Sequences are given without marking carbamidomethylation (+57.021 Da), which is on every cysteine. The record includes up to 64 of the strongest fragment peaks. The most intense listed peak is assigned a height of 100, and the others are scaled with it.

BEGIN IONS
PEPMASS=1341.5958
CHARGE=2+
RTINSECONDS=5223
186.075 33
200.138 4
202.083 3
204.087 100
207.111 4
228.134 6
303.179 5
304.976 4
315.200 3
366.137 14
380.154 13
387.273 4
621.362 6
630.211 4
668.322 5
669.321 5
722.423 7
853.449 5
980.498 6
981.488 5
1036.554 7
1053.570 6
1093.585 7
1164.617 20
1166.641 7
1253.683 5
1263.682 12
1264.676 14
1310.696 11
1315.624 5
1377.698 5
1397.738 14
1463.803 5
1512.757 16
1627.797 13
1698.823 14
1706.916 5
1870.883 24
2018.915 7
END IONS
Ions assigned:
ion	m/z
y(3)	387.273
y(5)	621.362
y(6)	722.423
y(8)	1053.570
y(9)	1166.641
y(10)	1253.683
y(11)	1310.696
y(12)	1397.738
y(13)	1512.757
y(14)	1627.797
y(15)	1698.823
y(17)	1870.883
y(8)-NH3	1036.554
a(3)	202.083
Best candidate: GDGSFSNFGDADDSGSLW(diox)LTSFIVR - 85%
Chemical formula: C117H168N30O43
Calculated monoisotopic mass: 2681.1882 Da
Share of listed intensity explained: 32%
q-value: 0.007
Source protein: Uncharacterized protein (DPMN_108715, A0A9D4K9F4)
Neutral mass: 2681.177 Da

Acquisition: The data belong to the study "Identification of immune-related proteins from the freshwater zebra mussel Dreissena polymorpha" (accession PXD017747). In terms of species, the sample is from Dreissena polymorpha. Digestion was done with trypsin. Measured on Q Exactive HF.